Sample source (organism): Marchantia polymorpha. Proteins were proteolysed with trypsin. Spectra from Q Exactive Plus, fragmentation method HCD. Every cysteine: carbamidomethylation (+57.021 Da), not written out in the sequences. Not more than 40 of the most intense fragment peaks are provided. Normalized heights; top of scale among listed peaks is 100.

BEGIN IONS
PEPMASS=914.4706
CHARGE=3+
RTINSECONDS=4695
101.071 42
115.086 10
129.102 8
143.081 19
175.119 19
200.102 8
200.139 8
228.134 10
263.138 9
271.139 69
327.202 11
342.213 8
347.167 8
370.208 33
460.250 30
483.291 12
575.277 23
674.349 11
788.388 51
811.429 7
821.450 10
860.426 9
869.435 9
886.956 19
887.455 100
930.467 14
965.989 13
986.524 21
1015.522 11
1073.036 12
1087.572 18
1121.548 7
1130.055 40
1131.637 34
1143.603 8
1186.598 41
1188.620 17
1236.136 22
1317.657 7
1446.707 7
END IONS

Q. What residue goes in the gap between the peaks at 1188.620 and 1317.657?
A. The step is 129.037; glutamate (E) has residue mass 129.043 and matches it.

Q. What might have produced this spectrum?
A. AAQVLNDVASPTKEETTVVNVDLGDR (0.99)

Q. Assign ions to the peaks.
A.
ion	m/z
imm(Q)	101.071
a2	115.086
b2	143.081
y1	175.119
internal AQ	200.102
internal QV-28	200.139
internal QV	228.134
b3	271.139
internal VLN	327.202
a4	342.213
y3	347.167
b4	370.208
y4	460.250
b5	483.291
y5	575.277
y6	674.349
y7	788.388
b8	811.429
y16^2	886.956
y8	887.455
y17^2	930.467
y18^2	965.989
y9	986.524
y19^2	1015.522
y20^2	1073.036
y10	1087.572
y21-17^2	1121.548
y21^2	1130.055
y22^2	1186.598
y11	1188.620
y23^2	1236.136
y12	1317.657
y13	1446.707

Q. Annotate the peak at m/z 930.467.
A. m/z 930.467, ion y17^2, the last 17 residues (SPTKEETTVVNVDLGDR), charge 2+.

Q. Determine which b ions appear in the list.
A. b2, b3, b4, b5 and b8.

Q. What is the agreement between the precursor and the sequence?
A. The mass error is +0.7 ppm, as the calculated m/z is 914.4699.